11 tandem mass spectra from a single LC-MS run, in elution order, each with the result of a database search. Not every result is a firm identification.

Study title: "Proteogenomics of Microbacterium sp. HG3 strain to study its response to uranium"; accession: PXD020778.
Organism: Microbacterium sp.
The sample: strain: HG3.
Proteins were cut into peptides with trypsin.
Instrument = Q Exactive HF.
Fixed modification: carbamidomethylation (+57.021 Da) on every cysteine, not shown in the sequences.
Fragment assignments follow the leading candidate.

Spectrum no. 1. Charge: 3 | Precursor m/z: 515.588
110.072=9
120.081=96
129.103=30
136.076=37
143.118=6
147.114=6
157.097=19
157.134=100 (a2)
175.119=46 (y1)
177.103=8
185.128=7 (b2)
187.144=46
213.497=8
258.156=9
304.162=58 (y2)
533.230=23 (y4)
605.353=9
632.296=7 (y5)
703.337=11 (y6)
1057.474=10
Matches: {"AITGRDPMAVNDER": "90%"}
Explained intensity: 46% | Measured neutral mass: 1543.742 Da

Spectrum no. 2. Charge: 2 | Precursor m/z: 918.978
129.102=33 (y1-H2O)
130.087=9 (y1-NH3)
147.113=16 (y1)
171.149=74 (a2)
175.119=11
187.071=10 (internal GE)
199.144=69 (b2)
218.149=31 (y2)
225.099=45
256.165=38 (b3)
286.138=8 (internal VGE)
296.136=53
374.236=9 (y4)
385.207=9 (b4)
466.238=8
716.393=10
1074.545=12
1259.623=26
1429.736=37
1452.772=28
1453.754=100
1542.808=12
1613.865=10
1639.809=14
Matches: {"VVGEPFSEERYGIGVAK": "90%"}
Explained intensity: 46% | Measured neutral mass: 1835.941 Da
Further peaks fit a co-eluting peptide: SHAIGLGQMNLHGYLAR (2+), giving 175.119 y1 | 225.099 b2 | 296.136 b3 | 466.238 b5 | 1074.545 y9 | 1259.623 b12 | 1429.736 y13 | 1542.808 y14 | 1613.865 y15

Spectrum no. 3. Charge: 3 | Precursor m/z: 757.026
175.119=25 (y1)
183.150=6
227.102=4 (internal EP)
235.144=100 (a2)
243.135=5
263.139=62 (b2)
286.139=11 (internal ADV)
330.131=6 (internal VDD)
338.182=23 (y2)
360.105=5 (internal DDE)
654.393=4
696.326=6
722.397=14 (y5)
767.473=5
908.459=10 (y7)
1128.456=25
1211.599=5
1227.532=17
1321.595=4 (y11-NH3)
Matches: {"VYVDDEPISLDDADVREYR": "90%"}
Explained intensity: 78% | Measured neutral mass: 2268.056 Da

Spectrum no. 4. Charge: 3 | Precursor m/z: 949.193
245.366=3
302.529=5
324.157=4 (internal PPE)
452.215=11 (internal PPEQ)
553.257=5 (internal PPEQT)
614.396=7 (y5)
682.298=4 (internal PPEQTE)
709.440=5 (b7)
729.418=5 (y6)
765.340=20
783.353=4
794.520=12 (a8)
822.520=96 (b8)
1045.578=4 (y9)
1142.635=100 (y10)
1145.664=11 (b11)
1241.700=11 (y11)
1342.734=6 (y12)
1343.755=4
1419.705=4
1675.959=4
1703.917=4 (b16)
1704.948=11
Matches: {"RLPLASALPPEQTETVPGMKDNVLLR": "90%"}
Explained intensity: 84% | Measured neutral mass: 2844.557 Da

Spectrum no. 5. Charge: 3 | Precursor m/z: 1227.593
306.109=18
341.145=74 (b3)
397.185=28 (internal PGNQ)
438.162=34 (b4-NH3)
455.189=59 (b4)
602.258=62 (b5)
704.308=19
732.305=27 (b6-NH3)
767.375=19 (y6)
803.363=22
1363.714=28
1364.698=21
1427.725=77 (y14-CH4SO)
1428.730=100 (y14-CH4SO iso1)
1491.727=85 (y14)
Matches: {"NPENFFAQIEQAAFSPGNQVPGTGISPDKM(+15.99)LM(+15.99)GR": "60%"}
Measured neutral mass: 3679.757 Da

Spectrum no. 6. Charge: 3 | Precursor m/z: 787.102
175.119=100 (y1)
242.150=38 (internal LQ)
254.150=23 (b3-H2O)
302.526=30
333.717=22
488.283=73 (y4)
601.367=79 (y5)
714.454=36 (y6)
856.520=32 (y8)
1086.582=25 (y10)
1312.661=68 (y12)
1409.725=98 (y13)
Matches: {"GTLQVLLAGPPPEDDAALIELAR": "90%"}
Explained intensity: 92% | Measured neutral mass: 2358.284 Da

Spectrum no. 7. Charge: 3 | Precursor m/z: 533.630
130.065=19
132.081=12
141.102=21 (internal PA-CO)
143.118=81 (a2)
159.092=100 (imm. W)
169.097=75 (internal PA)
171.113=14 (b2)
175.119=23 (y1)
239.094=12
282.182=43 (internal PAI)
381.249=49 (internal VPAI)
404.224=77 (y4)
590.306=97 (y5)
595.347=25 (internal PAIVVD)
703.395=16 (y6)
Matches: {"AVPAIVVDMLWSAAR": "90%"}
Explained intensity: 93% | Measured neutral mass: 1597.868 Da

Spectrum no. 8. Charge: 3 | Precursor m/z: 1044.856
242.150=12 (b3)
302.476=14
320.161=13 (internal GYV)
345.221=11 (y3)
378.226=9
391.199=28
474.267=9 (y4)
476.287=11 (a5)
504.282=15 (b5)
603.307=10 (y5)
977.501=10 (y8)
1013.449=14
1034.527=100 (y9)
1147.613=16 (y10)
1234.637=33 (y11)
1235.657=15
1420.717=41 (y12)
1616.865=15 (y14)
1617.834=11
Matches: {"AIGYVPQDPM(+15.99)SNLNPVWSIGFQVEEAVR": "90%"}
Explained intensity: 76% | Measured neutral mass: 3131.546 Da

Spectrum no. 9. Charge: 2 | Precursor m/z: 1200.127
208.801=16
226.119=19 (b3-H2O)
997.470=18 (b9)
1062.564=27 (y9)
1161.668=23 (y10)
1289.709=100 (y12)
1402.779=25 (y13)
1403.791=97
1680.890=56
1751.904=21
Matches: {"AATYEIANYLGAVEQLTTTTLR": "60%"}
Measured neutral mass: 2398.239 Da

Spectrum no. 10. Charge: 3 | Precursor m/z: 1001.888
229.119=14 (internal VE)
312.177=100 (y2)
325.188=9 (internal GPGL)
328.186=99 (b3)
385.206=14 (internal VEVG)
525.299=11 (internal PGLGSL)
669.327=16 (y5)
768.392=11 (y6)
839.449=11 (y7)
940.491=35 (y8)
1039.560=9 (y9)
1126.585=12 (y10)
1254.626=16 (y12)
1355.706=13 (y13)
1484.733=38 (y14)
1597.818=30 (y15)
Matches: {"VVEVGPGLGSLTLAILETGASVTAVEIDHR": "90%"}
Explained intensity: 100% | Measured neutral mass: 3002.642 Da

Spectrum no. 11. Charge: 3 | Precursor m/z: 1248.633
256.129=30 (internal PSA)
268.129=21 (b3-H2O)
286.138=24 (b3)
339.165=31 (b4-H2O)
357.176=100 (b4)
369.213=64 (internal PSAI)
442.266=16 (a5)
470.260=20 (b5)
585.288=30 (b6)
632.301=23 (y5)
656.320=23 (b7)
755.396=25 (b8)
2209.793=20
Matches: {"TPSAIDAVADEWVDTIAVLAPTLGTYIGRDEVNDR": "60%"}
Measured neutral mass: 3742.877 Da